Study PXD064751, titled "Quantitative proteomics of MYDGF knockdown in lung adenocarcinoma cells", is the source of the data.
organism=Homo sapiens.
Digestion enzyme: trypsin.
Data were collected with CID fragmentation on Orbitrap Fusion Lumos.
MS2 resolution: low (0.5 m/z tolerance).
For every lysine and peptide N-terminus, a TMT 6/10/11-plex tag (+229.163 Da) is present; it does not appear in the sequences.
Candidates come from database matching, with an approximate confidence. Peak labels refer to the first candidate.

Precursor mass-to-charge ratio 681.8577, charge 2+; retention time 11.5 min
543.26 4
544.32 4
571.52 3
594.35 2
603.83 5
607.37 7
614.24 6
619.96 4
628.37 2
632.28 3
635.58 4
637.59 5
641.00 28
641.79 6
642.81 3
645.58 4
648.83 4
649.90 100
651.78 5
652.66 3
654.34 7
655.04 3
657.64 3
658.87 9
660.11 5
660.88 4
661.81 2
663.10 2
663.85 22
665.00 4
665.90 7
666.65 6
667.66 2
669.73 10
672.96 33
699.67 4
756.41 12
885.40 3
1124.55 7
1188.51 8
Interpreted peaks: 607.37 -> y4, 756.41 -> b5, 885.40 -> b6, 1188.51 -> b8, 672.96 -> precursor-H2O 2+
Call: SLNPDEM(+15.99)RR - confident
Chemical formula: C52[13C]4H96N17[15N]O19S; Calculated mass: 1361.6924 Da; Matched intensity: 18%; Cleavages seen: 3 of 8; Protein: Importin subunit alpha-5 (KPNA1, P52294); Position in protein: 18-26; Taxon: Homo sapiens; Neutral mass: 1361.701 Da